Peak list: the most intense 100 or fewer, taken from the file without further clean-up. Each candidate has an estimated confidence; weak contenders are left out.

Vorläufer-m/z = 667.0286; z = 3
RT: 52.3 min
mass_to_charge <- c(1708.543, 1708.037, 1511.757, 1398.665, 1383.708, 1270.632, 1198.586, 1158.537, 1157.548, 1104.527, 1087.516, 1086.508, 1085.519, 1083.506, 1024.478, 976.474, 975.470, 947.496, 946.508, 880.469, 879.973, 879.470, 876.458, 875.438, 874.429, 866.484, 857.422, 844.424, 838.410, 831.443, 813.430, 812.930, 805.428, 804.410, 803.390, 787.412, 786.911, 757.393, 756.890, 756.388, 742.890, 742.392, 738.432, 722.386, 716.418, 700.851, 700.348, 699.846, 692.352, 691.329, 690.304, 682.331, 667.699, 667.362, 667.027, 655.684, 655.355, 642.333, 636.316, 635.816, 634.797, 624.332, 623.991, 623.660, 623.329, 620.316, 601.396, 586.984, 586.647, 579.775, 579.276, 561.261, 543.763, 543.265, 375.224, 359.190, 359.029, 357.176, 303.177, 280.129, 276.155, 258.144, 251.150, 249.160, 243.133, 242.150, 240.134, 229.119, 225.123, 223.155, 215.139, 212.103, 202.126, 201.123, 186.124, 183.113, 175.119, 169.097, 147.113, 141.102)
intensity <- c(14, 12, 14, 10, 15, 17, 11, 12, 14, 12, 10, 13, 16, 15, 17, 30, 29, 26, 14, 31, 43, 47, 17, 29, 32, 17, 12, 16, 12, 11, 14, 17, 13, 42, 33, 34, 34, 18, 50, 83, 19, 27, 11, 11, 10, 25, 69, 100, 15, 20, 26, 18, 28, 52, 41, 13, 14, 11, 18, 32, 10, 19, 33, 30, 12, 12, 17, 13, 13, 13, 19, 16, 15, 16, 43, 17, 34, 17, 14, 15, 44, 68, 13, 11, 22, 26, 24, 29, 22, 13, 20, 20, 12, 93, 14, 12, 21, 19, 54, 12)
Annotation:
y1 +K 147.113
y2 +E 276.155
y3 +V 375.224
y5 +LI 601.396
y6 +D 716.418
y7 +D 831.443
y12++ 722.386
y13++ +E 786.911
y14++ +K[Carbamidomethyl] 879.470
y14+++ 586.647
b2 +LQ 242.150
b10++ 642.333
b11++ +D 699.846
b12 +L 1511.757
b12++ 756.388
b13++ +I 812.930
y2-H2O 258.144
b2-NH3 225.123
b11-NH3++ 691.329
b13-NH3++ 804.410
parent+++ 667.027
y14+++ iso1 586.984
parent+++ iso1 667.362
parent+++ iso2 667.699
b11++ iso1 700.348
b11++ iso2 700.851
b12++ iso1 756.890
b12++ iso2 757.393
y13++ iso1 787.412
b13++ iso1 813.430
y14++ iso1 879.973
y14++ iso2 880.469
Possible peptides: {"LQK[Carbamidomethyl]EVDRLEDDLIVEK": 0.90}
Modifications: carbamidomethylation on K3; Elemental formula: C86H147N23O31; Calculated monoisotopic mass: 1998.0633 Da; Precursor error: +0.3 ppm; Share of listed intensity explained: 46%; From protein: Tropomyosin-1, isoforms 33/34 (Tm1, P49455); Taxon: Drosophila melanogaster; Precursor neutral mass: 1998.064 Da

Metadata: Source organism: Drosophila melanogaster. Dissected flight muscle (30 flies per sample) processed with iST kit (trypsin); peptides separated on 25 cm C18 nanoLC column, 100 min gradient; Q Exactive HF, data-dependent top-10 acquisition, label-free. Recorded for this sample: material: flight muscle. The protease here was trypsin. Note that the data were acquired on Q Exactive HF with HCD fragmentation.